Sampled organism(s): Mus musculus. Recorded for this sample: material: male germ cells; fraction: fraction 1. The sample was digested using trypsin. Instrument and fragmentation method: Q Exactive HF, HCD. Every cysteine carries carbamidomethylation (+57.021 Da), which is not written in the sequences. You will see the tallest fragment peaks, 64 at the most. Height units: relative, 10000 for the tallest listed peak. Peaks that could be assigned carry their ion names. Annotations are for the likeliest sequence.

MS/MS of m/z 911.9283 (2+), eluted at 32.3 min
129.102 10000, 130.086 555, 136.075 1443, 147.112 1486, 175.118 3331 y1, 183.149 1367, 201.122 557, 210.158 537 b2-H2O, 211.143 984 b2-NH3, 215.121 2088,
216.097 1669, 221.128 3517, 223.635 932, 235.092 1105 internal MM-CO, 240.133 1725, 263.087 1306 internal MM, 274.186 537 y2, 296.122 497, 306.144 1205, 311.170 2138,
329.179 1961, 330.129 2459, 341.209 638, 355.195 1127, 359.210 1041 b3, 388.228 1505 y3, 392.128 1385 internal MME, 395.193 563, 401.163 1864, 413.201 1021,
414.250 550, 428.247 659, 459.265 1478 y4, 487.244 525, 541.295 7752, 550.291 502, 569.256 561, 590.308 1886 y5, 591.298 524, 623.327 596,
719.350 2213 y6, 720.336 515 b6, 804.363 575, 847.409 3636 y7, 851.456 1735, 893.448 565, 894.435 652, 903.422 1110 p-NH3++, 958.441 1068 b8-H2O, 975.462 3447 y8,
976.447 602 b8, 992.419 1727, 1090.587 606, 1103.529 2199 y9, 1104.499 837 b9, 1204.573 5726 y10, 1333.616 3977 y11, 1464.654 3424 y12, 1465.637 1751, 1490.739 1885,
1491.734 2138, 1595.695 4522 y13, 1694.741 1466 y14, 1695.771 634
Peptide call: KVMMETQQQEMANVR - 99%
Molecular formula: C73H127N23O25S3 | Explained intensity: 44% | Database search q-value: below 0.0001 | From protein: Synaptonemal complex protein 3 (Sycp3, P70281) | Protein's organism: Mus musculus | Observed mass: 1821.842 Da | Order not fixed by the main ion series: none